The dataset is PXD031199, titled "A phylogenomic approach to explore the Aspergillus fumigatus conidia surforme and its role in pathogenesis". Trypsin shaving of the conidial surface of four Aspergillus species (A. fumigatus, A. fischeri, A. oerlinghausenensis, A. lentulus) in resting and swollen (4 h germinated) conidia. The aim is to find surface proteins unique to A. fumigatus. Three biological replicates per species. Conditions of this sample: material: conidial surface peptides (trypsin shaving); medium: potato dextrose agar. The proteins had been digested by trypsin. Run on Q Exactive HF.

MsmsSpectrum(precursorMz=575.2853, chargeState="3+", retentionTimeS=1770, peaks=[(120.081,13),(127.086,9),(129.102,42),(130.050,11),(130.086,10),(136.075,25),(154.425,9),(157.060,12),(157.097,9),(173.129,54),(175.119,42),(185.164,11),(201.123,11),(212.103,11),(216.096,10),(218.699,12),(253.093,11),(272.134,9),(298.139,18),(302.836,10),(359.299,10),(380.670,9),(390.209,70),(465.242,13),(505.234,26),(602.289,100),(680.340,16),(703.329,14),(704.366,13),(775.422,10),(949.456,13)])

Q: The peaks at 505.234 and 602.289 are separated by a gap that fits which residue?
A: Between the peaks lies a gap of 97.055, matching proline (P), for which the residue mass is 97.053.

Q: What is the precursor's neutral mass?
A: Neutral mass = 3 × (m/z − 1.00728) = 1722.834 Da.

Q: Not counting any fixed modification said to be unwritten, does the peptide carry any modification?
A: No reportable modification.

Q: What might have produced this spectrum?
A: VLDHNTLNNTPDTNR (very strong)

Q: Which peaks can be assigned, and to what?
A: 175.12 y1 | 185.16 a2 | 216.10 internal-NT | 253.09 internal-DH | 272.13 y2-NH3 | 390.21 y3 | 465.24 b4 | 505.23 y4 | 602.29 y5 | 680.34 b6 | 703.33 y6 | 775.42 b7-H2O

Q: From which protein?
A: non-specific serine/threonine protein kinase (IFM46972_07826, A0A8H3S117, Aspergillus udagawae), residues 361 to 375; the same sequence is also encoded elsewhere (other genes: 5).

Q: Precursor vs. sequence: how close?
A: Expected m/z 575.2835; deviation +3.2 ppm.

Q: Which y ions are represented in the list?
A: y1, y3, y4, y5 and y6.

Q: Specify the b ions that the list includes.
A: b4 and b6.